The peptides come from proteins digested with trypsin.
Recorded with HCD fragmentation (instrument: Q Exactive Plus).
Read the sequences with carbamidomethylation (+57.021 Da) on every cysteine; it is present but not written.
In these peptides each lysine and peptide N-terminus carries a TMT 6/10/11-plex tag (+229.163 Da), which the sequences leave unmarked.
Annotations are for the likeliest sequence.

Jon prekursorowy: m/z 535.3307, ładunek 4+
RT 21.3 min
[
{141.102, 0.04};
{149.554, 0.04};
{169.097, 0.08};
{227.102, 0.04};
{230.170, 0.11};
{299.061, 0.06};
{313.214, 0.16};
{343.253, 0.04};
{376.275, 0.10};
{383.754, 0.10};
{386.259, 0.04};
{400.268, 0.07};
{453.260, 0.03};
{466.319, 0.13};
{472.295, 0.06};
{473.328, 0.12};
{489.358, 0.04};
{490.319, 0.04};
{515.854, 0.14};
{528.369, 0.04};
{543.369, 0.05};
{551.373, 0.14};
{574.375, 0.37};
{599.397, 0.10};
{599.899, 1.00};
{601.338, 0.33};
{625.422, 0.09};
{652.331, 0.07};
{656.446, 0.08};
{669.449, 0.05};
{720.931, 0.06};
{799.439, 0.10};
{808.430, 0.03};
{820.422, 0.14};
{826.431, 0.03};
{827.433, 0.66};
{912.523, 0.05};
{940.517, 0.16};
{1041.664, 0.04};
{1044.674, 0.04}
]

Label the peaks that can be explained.
376.28 y1 | 574.38 y3 | 466.32 y4 2+ | 515.85 y5 2+ | 551.37 y6 2+ | 599.90 y7 2+ | 400.27 y7 3+ | 656.45 y8 2+ | 343.25 b1 | 472.30 b2 | 601.34 b3 | 827.43 b5 | 940.52 b6 | 799.44 a5 | 912.52 a6 | 141.10 int PA-CO | 169.10 int PA | 227.10 int EP | 528.37 int AVK | 625.42 int PAVK | 230.17 cleaved tag

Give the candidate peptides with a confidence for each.
IEEPELPAVKPTK (confidence 99%)

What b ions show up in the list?
b1, b2, b3, b5 and b6.

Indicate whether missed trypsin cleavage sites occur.
The peptide contains none.

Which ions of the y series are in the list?
y1, y3, y4, y5, y6, y7 and y8.